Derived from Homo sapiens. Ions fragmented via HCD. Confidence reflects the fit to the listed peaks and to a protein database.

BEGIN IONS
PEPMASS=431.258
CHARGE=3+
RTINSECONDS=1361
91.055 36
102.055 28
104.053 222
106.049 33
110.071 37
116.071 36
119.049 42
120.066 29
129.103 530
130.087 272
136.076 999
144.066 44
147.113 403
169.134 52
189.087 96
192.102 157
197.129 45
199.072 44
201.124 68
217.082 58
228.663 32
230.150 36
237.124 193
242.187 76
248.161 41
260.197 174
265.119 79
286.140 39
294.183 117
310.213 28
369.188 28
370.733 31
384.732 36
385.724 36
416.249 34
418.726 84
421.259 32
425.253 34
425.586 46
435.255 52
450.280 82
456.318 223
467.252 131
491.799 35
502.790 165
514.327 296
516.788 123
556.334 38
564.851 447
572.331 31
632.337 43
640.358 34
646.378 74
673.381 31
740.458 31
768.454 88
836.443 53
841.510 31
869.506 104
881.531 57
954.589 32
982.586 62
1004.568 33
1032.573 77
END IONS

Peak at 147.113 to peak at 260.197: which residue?
The gap is 113.084, which matches leucine or isoleucine (L/I), residue mass 113.084.

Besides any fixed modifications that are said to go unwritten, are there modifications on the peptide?
None to report.

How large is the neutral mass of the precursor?
1290.752 Da, which is the difference m/z − 1.00728 multiplied by 3.

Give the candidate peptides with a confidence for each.
YTKGRVMPVLK (99%)

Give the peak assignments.
y1 = 147.11 | y2 = 260.20 | y4 = 456.32 | y4 2+ = 228.66 | y5 2+ = 294.18 | y8 2+ = 450.28 | y9 2+ = 514.33 | y10 2+ = 564.85 | b2 = 265.12 | b7 = 836.44 | b7 2+ = 418.73 | b8 2+ = 467.25 | b9 = 1032.57 | b9 2+ = 516.79 | y1-H2O = 129.10 | y1-NH3 = 130.09 | y2-H2O = 242.19 | y10-NH3 2+ = 556.33 | a2 = 237.12 | a9 = 1004.57 | parent-H2O 3+ = 425.25 | parent-NH3 3+ = 425.59 | parent 2+ = 646.38 | internal PV-CO = 169.13 | internal PV = 197.13 | internal TK = 230.15 | internal PVL = 310.21 | M immonium = 104.05 | Y immonium = 136.08

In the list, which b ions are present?
b2, b7, b8 and b9.